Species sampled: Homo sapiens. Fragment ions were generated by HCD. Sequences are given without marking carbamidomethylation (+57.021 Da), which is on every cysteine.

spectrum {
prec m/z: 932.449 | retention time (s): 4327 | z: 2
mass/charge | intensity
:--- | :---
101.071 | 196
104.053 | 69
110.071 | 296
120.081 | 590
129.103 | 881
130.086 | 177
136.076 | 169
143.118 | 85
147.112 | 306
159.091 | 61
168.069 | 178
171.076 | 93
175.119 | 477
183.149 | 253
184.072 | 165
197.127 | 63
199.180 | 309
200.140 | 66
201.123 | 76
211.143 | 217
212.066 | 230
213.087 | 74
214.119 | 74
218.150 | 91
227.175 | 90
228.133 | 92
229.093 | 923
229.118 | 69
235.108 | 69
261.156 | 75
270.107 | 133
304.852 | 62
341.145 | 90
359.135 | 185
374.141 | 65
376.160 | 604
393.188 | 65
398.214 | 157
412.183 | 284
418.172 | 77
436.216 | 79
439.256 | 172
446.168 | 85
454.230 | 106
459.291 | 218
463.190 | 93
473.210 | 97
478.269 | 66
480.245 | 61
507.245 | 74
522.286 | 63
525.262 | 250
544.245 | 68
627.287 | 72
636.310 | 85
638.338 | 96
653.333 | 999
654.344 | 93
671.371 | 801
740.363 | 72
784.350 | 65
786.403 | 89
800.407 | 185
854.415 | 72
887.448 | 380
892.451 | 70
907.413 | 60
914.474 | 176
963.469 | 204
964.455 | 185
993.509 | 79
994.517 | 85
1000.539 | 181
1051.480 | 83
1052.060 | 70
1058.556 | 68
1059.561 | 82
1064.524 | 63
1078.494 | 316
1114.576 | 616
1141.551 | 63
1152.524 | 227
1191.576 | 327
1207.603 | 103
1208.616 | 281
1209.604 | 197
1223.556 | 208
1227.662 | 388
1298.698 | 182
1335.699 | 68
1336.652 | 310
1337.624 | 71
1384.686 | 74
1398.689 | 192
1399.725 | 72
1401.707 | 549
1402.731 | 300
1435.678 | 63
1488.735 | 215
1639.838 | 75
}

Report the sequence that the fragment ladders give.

The precursor appears at m/z 932.449 with charge 2+; its neutral mass is 1862.883 Da.

y series, read from the C-terminus, beginning at water plus a proton (19.018):
y1 147.112: +128.094 = K
y2 261.156: +114.044 = N
y3 398.214: +137.058 = H
y 653.333: +255.119 = a gap (residues unknown)
y 800.407: +147.074 = F
y 963.469: +163.062 = Y
y 1078.494: +115.025 = D
y 1191.576: +113.082 = L/I
y 1401.707: +210.131 = a mass that would fit L/I + P
y 1488.735: +87.028 = S
Whole peptide (MH+) minus the last y ion: 375.16 = a gap (residues unknown)

b series, N-terminal residue first, counted from a proton (1.007):
b2 229.093: +228.086 = a mass that would fit M + P, or N + N
b3 376.160: +147.067 = F
b4 463.190: +87.030 = S
b 786.403: +323.213 = a gap (residues unknown)

The steps fix <gap 228.086>FS<gap 210.131>LDYF<gap 255.119>HNK, where a mass stands for residues that they leave open. L = Leu or Ile.

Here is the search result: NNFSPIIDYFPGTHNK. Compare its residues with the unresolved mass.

- NN: calculated 228.086, observed 228.086
- PI: calculated 210.137, observed 210.131
- PGT: calculated 255.122, observed 255.119
Whole peptide: calculated 1862.895 Da, measured 1862.883.

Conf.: high, 90%
Explained peaks:
| m/z | ion |
|---|---|
| 110.071 | immonium H |
| 120.081 | immonium F |
| 129.103 | y1-H2O |
| 130.086 | y1-NH3 |
| 136.076 | immonium Y |
| 147.112 | y1 |
| 212.066 | b2-NH3 |
| 229.093 | b2 |
| 261.156 | y2 |
| 359.135 | b3-NH3 |
| 376.160 | b3 |
| 393.188 | PGTH internal |
| 398.214 | y3 |
| 439.256 | PIID internal |
| 446.168 | b4-NH3 |
| 463.190 | b4 |
| 636.310 | y6-NH3 |
| 653.333 | y6 |
| 786.403 | b7 |
| 800.407 | y7 |
| 963.469 | y8 |
| 1064.524 | b9 |
| 1078.494 | y9 |
| 1191.576 | y10 |
| 1384.686 | y12-NH3 |
| 1401.707 | y12 |
| 1488.735 | y13 |